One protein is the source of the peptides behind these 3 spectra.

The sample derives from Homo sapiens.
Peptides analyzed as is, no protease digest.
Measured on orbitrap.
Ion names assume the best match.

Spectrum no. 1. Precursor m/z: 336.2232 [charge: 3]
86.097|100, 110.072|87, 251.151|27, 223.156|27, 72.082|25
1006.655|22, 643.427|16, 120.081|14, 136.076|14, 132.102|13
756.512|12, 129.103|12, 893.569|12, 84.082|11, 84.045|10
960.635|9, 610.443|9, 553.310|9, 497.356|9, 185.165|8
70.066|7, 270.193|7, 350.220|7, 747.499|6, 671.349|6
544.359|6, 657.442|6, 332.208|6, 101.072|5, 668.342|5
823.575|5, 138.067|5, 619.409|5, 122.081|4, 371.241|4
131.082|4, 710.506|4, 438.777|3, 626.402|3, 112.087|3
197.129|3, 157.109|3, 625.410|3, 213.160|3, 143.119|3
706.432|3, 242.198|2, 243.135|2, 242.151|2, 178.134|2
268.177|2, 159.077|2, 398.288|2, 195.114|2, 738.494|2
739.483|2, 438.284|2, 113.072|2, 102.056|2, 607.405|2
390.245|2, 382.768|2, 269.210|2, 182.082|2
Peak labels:
y1 +L	132.102
y4 +RKQ	544.359
y5 +I	657.442
y6 +V	756.512
b2 +HL	251.151
b3 +V	350.220
b5 +IR	619.409
b6 +K	747.499
b7(2+) +Q	438.284
y2-H2O	242.151
y2-NH3	243.135
y6-NH3	739.483
b3-H2O	332.208
a2	223.156
prec	1006.655
internal LV-CO	185.165
internal LV	213.160
internal IR-CO	242.198
internal IR	270.193
internal IRK	398.288
internal VIRK	497.356
V immonium	72.082
Q-NH3 immonium	84.045
K-NH3 immonium	84.082
L/I immonium	86.097
Q immonium	101.072
H immonium	110.072
R-NH3 immonium	112.087
Sequence: HLVIRKQL (firm, 99%)

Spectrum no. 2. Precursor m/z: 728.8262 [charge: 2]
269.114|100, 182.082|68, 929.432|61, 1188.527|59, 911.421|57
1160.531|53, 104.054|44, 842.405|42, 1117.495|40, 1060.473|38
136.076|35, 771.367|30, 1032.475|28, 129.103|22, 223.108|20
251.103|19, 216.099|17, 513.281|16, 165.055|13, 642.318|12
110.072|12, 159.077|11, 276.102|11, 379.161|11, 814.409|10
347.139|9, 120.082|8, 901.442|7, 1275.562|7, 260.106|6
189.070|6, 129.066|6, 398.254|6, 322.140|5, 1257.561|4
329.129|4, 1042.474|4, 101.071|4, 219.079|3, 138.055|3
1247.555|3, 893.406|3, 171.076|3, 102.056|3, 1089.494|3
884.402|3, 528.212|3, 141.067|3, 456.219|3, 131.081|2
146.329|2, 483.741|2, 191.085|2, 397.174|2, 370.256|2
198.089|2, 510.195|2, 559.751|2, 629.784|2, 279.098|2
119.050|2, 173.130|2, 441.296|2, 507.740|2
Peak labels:
y1 +Y	182.082
y2 +S	269.114
y4 +GA	397.174
y5 +M	528.212
b3 +RLQ	398.254
b4 +D	513.281
b5 +E	642.318
b6 +E	771.367
b7 +A	842.405
b8 +S	929.432
b9 +M	1060.473
b10 +G	1117.495
b11 +A	1188.527
b12 +S	1275.562
y2-H2O	251.103
y3-H2O	322.140
y4-H2O	379.161
y5-H2O	510.195
b8-H2O	911.421
b8-H2O(2+)	456.219
b9-H2O	1042.474
b12-H2O	1257.561
b12-NH3(2+)	629.784
a3	370.256
a7	814.409
a8	901.442
a9	1032.475
a10	1089.494
a11	1160.531
internal GA	129.066
internal AS-CO	131.081
internal AS-H2O	141.067
internal AS	159.077
internal MG	189.070
internal SM-CO	191.085
internal GAS-H2O	198.089
internal GAS	216.099
internal SM	219.079
internal MGA	260.106
internal SMG	276.102
internal ASMG	347.139
Q immonium	101.071
E immonium	102.056
M immonium	104.054
Y immonium	136.076
Sequence: RLQDEEASMGASY (firm, 99%)

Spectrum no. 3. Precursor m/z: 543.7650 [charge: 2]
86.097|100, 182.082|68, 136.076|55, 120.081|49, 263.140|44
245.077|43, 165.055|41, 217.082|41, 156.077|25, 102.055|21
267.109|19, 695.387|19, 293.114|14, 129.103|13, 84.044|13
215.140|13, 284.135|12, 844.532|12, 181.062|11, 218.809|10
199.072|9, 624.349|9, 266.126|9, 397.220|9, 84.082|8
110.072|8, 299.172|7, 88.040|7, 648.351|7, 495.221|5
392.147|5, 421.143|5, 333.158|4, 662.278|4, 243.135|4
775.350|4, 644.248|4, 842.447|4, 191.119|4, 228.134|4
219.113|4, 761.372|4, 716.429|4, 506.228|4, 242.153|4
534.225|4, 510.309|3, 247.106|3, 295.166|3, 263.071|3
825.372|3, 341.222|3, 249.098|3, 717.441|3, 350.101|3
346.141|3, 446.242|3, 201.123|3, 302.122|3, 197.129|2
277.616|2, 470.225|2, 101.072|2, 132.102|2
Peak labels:
y1 +H	156.077
y2 +Q	284.135
y3 +I	397.220
y4 +L	510.309
y5 +N	624.349
y6 +A	695.387
y7 +F	842.447
b2 +DE	245.077
b3 +F	392.147
y2-H2O	266.126
y2-NH3	267.109
a1	88.040
a2	217.082
internal FA-CO	191.119
internal FA	219.113
internal NL	228.134
internal IQ	242.153
internal ANL	299.172
internal FAN	333.158
internal NLI	341.222
internal FANL	446.242
E-H2O immonium	84.044
L/I immonium	86.097
Q immonium	101.072
E immonium	102.055
H immonium	110.072
F immonium	120.081
Sequence: DEFANLIQH (firm, 99%)

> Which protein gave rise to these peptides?
Fanconi anemia group D2 protein (FANCD2, Q9BXW9).

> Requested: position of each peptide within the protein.
RLQDEEASMGASY (119-131), HLVIRKQL (556-563), DEFANLIQH (633-641).

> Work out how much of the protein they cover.
30/1451 residues (2%).